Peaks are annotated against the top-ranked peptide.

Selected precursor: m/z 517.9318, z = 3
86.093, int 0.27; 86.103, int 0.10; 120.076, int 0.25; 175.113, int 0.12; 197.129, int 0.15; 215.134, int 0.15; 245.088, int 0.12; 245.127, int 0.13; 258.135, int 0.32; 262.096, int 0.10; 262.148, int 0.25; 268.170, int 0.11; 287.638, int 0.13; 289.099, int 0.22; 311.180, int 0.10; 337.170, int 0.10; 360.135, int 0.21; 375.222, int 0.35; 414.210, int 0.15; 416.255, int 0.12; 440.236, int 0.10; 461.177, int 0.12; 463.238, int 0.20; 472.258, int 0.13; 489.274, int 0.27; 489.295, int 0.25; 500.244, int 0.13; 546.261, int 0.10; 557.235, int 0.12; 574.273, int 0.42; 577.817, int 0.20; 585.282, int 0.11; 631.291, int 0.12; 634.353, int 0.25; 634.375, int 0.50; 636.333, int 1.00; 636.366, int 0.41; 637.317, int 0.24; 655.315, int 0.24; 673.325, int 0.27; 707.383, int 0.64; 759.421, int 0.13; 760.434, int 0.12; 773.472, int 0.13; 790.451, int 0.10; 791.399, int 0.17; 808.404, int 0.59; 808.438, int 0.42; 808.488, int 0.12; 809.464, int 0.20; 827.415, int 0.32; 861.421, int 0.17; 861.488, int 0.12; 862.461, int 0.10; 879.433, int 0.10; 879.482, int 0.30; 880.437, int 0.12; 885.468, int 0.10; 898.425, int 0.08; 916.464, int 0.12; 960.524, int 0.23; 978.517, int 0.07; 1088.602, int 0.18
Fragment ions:
mz,ion
262.148,y2
489.274,y4
707.383,y6
808.438,y7
879.482,y8
440.236,y8 2+
574.273,b5
673.325,b6
916.464,b9
245.127,y2-NH3
472.258,y4-NH3
791.399,y7-NH3
960.524,y9-H2O
1088.602,y10-H2O
197.129,b2-H2O
268.170,b3-H2O
557.235,b5-NH3
655.315,b6-H2O
827.415,b8-H2O
360.135,internal AC(+57.02)Q
Top candidate: LTAC(+57.02)QVATAFNLSR
Conf.: 99%
Modifications: carbamidomethylation on C4 | Molecular formula: C66H110N20O21S | Explained intensity: 36% | Bonds covered: 7 of 13 | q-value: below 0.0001 | Species: Homo sapiens | Residues whose order the peaks leave open: L1-Q5, N11-L12, S13-R14

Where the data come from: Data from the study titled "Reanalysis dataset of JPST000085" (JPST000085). Sample from Homo sapiens. Recorded for this sample: strain: 585A1 induced pluripotent stem cell line; material: cells. Cleavage enzyme: trypsin. The mass spectrometer was TripleTOF 5600.